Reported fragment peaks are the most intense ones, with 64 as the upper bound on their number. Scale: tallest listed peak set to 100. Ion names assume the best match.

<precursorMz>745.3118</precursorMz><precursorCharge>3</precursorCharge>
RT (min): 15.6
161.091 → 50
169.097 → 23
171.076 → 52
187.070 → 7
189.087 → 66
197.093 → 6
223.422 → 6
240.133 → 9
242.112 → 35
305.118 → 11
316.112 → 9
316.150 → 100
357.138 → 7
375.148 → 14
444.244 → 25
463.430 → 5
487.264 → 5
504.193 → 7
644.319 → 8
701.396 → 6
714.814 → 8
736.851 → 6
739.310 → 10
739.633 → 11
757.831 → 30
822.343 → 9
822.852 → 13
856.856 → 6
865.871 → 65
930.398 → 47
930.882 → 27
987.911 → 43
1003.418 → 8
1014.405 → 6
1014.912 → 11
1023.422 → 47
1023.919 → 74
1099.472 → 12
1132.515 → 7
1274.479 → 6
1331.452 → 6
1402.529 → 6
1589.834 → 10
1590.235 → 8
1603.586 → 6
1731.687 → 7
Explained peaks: {"a(2)": 161.091, "PA internal": 169.097, "b(2)-18": 171.076, "AD internal": 187.070, "b(2)": 189.087, "b(3)-18": 242.112, "ADE internal": 316.112, "y(3)": 316.150, "b(4)-18": 357.138, "b(4)": 375.148, "y(4)": 444.244, "b(5)": 504.193, "y(6)": 644.319, "precursor-18^3": 739.310, "precursor-17^3": 739.633, "y(14)^2": 757.831, "y(15)^2": 822.343, "y(15)^2 M+1": 822.852, "y(16)-18^2": 856.856, "y(16)^2": 865.871, "y(17)^2": 930.398, "y(18)^2": 987.911, "y(19)-18^2": 1014.405, "y(19)-17^2": 1014.912, "y(19)^2": 1023.422, "y(19)^2 M+1": 1023.919, "y(10)": 1132.515}
Candidates:
- STADESESASHEETEAEKPAE (0.99)
Molecular formula: C88H136N24O44
Calculated mass: 2232.9142 Da
Bond coverage: 10 of 20
From protein: Uncharacterized protein (PSYICH_LOCUS3702, A0A9P0CQK8)
Observed mass: 2232.914 Da
Stretches of unproven order: S1-T2, S8-H11, E12-E15, A16-E17, P19-E21

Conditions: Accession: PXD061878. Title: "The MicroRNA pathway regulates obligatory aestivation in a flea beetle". The sample is from Psylliodes chrysocephalus. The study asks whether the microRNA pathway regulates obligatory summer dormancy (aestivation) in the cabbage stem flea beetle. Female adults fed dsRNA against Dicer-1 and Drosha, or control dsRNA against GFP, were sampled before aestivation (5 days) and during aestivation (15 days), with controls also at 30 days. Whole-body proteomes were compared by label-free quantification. Experimental condition: material: whole body, adult females (pool of 4). Peptides were generated by digestion with trypsin. The spectra come from Q Exactive, and fragmentation was by HCD.